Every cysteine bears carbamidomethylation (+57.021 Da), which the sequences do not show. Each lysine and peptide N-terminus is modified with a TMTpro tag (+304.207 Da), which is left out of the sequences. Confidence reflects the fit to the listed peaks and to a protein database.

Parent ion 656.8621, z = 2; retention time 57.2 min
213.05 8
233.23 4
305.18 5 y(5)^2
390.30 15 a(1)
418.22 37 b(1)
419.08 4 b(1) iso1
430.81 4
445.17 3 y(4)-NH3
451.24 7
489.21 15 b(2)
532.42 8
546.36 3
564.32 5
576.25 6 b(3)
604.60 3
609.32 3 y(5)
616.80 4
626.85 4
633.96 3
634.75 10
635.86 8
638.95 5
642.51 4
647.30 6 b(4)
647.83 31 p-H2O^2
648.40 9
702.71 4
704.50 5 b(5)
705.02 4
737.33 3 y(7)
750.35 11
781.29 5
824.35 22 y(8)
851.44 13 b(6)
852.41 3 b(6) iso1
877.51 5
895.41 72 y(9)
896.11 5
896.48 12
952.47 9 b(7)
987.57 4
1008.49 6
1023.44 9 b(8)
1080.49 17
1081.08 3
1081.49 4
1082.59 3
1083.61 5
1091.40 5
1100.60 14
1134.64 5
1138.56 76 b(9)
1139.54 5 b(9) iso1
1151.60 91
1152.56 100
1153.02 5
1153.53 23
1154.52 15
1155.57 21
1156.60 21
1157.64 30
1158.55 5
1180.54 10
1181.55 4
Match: IASAGFTADR
How sure: 99%
Elemental formula: C51[13C]7H94N14[15N]2O18
Mass error: -0.8 ppm
Intensity explained: 39%
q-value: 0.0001
Protein: Putative ABC transporter ATP-binding protein (KY5_0647, A0A291Q2E5)
Observed mass: 1311.710 Da

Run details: This sample is of Streptomyces formicae origin. Sample details: material: whole-cell biomass; medium: SFM agar; time: 5 days growth. Proteolytic enzyme: trypsin. The instrument in this experiment was Orbitrap Eclipse; ions were fragmented by CID. Fragments were measured at unit resolution, so match them within 0.5 m/z.